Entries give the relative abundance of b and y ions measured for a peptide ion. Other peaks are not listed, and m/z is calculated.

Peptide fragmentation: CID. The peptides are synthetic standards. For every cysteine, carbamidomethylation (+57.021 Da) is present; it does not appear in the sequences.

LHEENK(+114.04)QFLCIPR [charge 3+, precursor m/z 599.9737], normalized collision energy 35
	175.119/1 [y1]
	251.150/31 [b2]
	255.121/1 [b4++]
	272.172/30 [y2]
	273.147/5 [y4++]
	329.689/3 [y5++]
	380.193/10 [b3]
	385.256/19 [y3]
	403.223/7 [y6++]
	433.212/24 [b6++]
	467.252/5 [y7++]
	497.241/32 [b7++]
	509.235/9 [b4]
	545.286/100 [y4]
	570.775/52 [b8++]
	588.321/50 [y8++]
	623.278/18 [b5]
	627.317/39 [b9++]
	645.343/10 [y9++]
	658.370/76 [y5]
	707.333/16 [b10++]
	709.864/8 [y10++]
	763.875/24 [b11++]
	774.385/62 [y11++]
	805.439/80 [y6]
	812.401/3 [b12++]
	842.915/6 [y12++]
	865.416/8 [b6]
	933.497/18 [y7]
	993.475/7 [b7]
	1140.543/2 [b8]
	1253.627/1 [b9]

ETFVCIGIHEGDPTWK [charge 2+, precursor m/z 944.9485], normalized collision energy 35
	333.192/6 [y2]
	378.166/3 [b3]
	434.240/1 [y3]
	477.234/2 [b4]
	485.225/2 [y8++]
	529.260/1 [b9++]
	531.293/80 [y4]
	570.278/1 [y10++]
	626.820/3 [y11++]
	637.265/2 [b5]
	646.320/3 [y5]
	703.341/13 [y6]
	706.835/11 [y12++]
	750.349/3 [b6]
	756.369/13 [y13++]
	778.856/1 [b14++]
	807.371/4 [b7]
	829.903/10 [y14++]
	832.384/16 [y7]
	871.896/4 [b15++]
	880.427/9 [y15++]
	920.455/6 [b8]
	969.442/38 [y8]
	1057.514/11 [b9]
	1082.526/10 [y9]
	1139.548/53 [y10]
	1186.556/12 [b10]
	1243.578/3 [b11]
	1252.632/17 [y11]
	1358.604/100 [b12]
	1412.663/18 [y12]
	1511.731/3 [y13]
	1556.705/4 [b14]
	1742.784/2 [b15]

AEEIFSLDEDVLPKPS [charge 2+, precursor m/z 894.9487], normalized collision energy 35
	330.130/3 [b3]
	331.198/6 [y3]
	428.250/82 [y4]
	443.214/4 [b4]
	541.334/58 [y5]
	590.282/5 [b5]
	640.403/6 [y6]
	677.314/3 [b6]
	755.430/7 [y7]
	790.398/7 [b7]
	842.427/3 [b15++]
	884.472/3 [y8]
	905.425/1 [b8]
	999.499/25 [y9]
	1034.468/4 [b9]
	1112.583/9 [y10]
	1149.495/8 [b10]
	1199.615/24 [y11]
	1248.563/50 [b11]
	1346.684/16 [y12]
	1361.647/100 [b12]
	1458.700/4 [b13]
	1459.768/4 [y13]
	1586.795/14 [b14]

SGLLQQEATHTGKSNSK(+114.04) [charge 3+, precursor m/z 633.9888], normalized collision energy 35
	258.145/21 [b3]
	261.156/3 [y1]
	348.188/3 [y2]
	371.229/10 [b4]
	462.231/1 [y3]
	486.746/4 [y8++]
	499.287/7 [b5]
	533.270/2 [b10++]
	537.270/5 [y9++]
	549.263/2 [y4]
	572.789/11 [y10++]
	583.794/2 [b11++]
	612.304/1 [b12++]
	676.352/1 [b13++]
	677.358/2 [y5]
	701.339/39 [y12++]
	734.379/4 [y6]
	765.369/84 [y13++]
	776.889/7 [b15++]
	820.405/11 [b16++]
	821.911/100 [y14++]
	827.426/2 [b8]
	835.427/4 [y7]
	878.453/7 [y15++]

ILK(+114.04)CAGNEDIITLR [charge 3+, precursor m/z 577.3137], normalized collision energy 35
	227.175/9 [b2]
	288.203/4 [y2]
	308.213/2 [y5++]
	365.727/1 [y6++]
	389.251/28 [y3]
	430.248/1 [y7++]
	436.226/2 [b7++]
	469.313/8 [b3]
	487.269/5 [y8++]
	500.748/16 [b8++]
	502.335/68 [y4]
	515.780/4 [y9++]
	551.299/4 [y10++]
	558.261/29 [b9++]
	614.803/16 [b10++]
	615.419/30 [y5]
	629.344/3 [b4]
	631.314/8 [y11++]
	671.345/6 [b11++]
	700.381/6 [b5]
	721.869/3 [b12++]
	730.446/25 [y6]
	752.383/100 [y12++]
	757.403/5 [b6]
	808.925/9 [y13++]
	859.488/4 [y7]
	871.445/3 [b7]
	973.531/1 [y8]
	1000.488/1 [b8]
	1115.515/3 [b9]

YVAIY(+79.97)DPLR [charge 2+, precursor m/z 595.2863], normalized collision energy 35
	263.139/30 [b2]
	334.176/20 [b3]
	385.256/6 [y3]
	428.702/2 [y6++]
	447.260/11 [b4]
	464.220/34 [y7++]
	500.283/5 [y4]
	513.755/3 [y8++]
	690.290/3 [b5]
	743.312/45 [y5]
	805.317/4 [b6]
	856.396/23 [y6]
	927.434/100 [y7]
	1015.454/1 [b8]